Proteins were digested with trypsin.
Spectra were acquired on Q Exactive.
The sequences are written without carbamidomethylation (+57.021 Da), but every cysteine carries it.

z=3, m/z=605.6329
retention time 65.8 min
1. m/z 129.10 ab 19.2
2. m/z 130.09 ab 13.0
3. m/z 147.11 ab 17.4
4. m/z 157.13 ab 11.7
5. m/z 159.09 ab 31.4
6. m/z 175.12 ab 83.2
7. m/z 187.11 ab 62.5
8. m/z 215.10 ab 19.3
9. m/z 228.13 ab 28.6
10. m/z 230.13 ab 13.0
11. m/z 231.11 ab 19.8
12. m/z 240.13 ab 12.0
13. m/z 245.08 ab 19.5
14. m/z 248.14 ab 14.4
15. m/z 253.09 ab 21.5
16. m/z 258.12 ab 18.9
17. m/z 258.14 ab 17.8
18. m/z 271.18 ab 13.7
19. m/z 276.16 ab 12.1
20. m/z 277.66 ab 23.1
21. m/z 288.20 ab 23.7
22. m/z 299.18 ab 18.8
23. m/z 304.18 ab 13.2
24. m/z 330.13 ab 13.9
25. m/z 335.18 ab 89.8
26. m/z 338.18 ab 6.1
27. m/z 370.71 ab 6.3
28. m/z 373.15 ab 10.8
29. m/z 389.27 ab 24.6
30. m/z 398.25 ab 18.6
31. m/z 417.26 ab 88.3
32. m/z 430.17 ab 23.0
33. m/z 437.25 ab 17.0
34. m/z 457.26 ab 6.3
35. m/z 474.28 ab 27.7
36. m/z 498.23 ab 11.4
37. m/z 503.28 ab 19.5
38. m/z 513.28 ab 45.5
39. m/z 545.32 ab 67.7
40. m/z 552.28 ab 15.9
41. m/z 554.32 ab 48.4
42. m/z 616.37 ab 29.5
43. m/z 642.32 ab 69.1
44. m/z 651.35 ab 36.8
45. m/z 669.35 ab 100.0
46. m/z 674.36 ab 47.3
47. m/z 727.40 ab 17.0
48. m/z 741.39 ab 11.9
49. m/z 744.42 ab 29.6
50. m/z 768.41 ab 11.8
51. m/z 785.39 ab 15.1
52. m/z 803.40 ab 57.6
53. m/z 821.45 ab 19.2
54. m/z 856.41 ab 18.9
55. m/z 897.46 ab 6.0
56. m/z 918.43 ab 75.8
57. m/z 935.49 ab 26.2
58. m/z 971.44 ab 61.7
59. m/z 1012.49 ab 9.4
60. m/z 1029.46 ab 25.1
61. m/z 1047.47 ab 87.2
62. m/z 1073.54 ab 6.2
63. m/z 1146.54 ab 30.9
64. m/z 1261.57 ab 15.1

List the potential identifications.
RFLHDVEDEEAWIR [0.99]

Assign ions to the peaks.
159.09 imm(W); 175.12 y1; 187.11 int. DV-28; 215.10 int. DV; 230.13 int. AW-28; 245.08 int. ED; 253.09 int. HD; 258.12 int. AW; 271.18 y2-17; 277.66 b4^2+; 288.20 y2; 304.18 b2; 330.13 int. EEA; 335.18 b5^2+; 389.27 a3; 417.26 b3; 457.26 y3-17; 474.28 y3; 498.23 b8-17^2+; 545.32 y4; 554.32 b4; 669.35 b5; 674.36 y5; 768.41 b6; 785.39 y6-18; 803.40 y6; 897.46 b7; 918.43 y7; 1012.49 b8; 1029.46 y8-18; 1047.47 y8; 1146.54 y9; 1261.57 y10